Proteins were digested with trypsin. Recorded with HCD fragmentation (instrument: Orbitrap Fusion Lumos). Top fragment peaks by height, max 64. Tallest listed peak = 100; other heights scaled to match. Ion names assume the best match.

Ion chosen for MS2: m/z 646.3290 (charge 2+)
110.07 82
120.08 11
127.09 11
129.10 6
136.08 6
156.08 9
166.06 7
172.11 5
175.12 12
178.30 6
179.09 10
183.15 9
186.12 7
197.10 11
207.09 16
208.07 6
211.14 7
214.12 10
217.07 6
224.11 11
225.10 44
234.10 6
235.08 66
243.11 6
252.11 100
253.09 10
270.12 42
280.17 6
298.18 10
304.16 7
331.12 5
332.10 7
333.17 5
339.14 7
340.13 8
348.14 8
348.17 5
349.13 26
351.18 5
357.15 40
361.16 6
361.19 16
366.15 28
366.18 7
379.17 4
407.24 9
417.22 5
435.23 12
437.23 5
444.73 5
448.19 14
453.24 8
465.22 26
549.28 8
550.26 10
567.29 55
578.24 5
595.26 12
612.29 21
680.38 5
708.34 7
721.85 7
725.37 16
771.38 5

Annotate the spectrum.
270.12 is y2 +HN, 357.15 is y3 +S, 567.29 is y5 +PI, 680.38 is y6 +I, 252.11 is b2 +NH, 366.15 is b3 +N, 465.22 is b4 +V, 612.29 is b5 +F, 725.37 is b6 +I, 253.09 is y2-NH3, 339.14 is y3-H2O, 340.13 is y3-NH3, 549.28 is y5-H2O, 550.26 is y5-NH3, 234.10 is b2-H2O, 235.08 is b2-NH3, 348.14 is b3-H2O, 349.13 is b3-NH3, 448.19 is b4-NH3, 595.26 is b5-NH3, 708.34 is b6-NH3, 224.11 is a2, 437.23 is a4, 183.15 is int(IP-CO), 186.12 is int(NV-CO), 197.10 is int(SH-CO), 207.09 is int(SH-H2O), 211.14 is int(IP), 214.12 is int(NV), 225.10 is int(SH), 280.17 is int(PIS-H2O), 298.18 is int(PIS), 351.18 is int(HNV), 361.19 is int(NVF), 435.23 is int(PISH), 110.07 is immonium H, 120.08 is immonium F

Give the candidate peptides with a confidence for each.
NHNVFIPISHN
ID confidence: near certain